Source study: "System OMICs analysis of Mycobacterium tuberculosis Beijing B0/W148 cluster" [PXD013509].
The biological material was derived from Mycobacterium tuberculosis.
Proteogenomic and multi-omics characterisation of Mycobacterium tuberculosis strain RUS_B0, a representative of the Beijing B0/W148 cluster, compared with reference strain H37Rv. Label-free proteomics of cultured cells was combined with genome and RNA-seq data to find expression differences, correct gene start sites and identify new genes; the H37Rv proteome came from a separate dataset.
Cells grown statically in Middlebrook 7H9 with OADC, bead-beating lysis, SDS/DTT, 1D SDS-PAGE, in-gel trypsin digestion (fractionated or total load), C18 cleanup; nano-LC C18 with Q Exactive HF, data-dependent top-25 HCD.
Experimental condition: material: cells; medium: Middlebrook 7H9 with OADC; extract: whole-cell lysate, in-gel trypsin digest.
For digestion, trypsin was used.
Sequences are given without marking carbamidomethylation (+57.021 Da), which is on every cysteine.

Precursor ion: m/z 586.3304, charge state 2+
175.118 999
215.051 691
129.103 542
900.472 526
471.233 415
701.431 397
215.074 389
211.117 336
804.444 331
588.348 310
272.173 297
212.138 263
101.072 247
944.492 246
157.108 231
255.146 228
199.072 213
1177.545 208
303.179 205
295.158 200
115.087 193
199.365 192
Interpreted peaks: y1+ 175.118 | y2+ 272.173 | y6+ 701.431 | b4+ 471.233 | y1-H2O+ 157.108 | y2-NH3+ 255.146 | b2-NH3+ 211.117 | immonium Q 101.072
Leading candidate: ARQDSLTKPR
Conf.: 90%
Modified residues: none
Mass error: -0.6 ppm
Share of listed intensity explained: 41%
Bond coverage: 3 of 9
From protein: Nicotinate-nucleotide--dimethylbenzimidazole phosphoribosyltransferase (cobT, P9WP85)
Species: Mycobacterium tuberculosis
Neutral mass: 1170.646 Da
Residues whose order the peaks leave open: A1-D4, S5-K8